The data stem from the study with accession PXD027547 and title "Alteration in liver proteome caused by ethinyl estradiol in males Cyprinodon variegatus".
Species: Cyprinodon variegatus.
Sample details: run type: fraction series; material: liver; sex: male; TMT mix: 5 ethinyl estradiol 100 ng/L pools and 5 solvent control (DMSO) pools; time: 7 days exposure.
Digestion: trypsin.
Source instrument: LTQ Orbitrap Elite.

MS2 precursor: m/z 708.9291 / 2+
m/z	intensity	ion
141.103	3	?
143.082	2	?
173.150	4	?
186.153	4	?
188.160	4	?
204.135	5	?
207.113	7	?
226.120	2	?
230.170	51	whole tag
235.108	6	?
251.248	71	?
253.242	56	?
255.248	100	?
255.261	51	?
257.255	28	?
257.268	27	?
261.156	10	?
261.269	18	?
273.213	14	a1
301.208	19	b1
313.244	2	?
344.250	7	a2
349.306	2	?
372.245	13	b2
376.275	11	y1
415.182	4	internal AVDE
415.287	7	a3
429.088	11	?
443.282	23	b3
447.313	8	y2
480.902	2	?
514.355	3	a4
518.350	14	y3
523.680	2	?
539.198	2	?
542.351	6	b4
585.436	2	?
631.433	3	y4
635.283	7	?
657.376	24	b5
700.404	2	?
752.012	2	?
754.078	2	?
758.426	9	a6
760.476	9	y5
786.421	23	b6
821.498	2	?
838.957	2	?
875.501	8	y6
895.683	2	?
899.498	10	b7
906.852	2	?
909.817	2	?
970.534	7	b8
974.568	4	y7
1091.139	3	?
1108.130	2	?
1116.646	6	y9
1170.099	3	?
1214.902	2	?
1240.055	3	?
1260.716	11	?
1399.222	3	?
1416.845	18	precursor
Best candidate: (+229.16)-AAAVDEIAAK(+229.16)
Reliability: 99%
Modifications: a TMT 6/10/11-plex tag on the N-terminus and a TMT 6/10/11-plex tag on K10; Formula: C57[13C]8H111N13[15N]2O19; Monoisotopic mass: 1415.8390 Da; Precursor neutral mass: 1415.844 Da; Order not fixed by the main ion series: none